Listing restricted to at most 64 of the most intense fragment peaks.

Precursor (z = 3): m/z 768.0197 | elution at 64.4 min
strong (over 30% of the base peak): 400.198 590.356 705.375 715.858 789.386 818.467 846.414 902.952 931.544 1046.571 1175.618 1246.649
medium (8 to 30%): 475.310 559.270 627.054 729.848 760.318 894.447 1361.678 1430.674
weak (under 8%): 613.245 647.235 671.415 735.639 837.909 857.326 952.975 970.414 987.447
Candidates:
#1 GDQVLNFS[Phospho]DAEDLIDDSKLK (99%)
PTMs: phosphorylation on S8
Chemical formula: C95H153N24O40P
Error: -1.8 ppm
Cleavages seen: 8 of 19
Precursor neutral mass: 2301.037 Da
Stretches of unproven order: G1-S8, D16-K20
Interpreted peaks:
m/z 590.356: y5
m/z 705.375: y6
m/z 818.467: y7
m/z 931.544: y8
m/z 1046.571: y9
m/z 1175.618: y10
m/z 1246.649: y11
m/z 1361.678: y12
m/z 715.858: y13-H3PO4++
m/z 789.386: y14-H3PO4++
m/z 846.414: y15-H3PO4++
m/z 902.952: y16-H3PO4++

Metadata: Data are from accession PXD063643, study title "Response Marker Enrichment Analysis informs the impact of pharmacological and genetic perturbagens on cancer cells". Sample organism: Homo sapiens. Conditions of this sample: strain: P31/FUJ; material: acute myeloid leukaemia cell line cells; health: acute myeloid leukaemia; treatment: cytarabine; dose: 2 µM; time: 2 h; extract: phosphopeptide enrichment (TiO2). Protease used: trypsin. Tandem mass spectra were obtained on Q Exactive.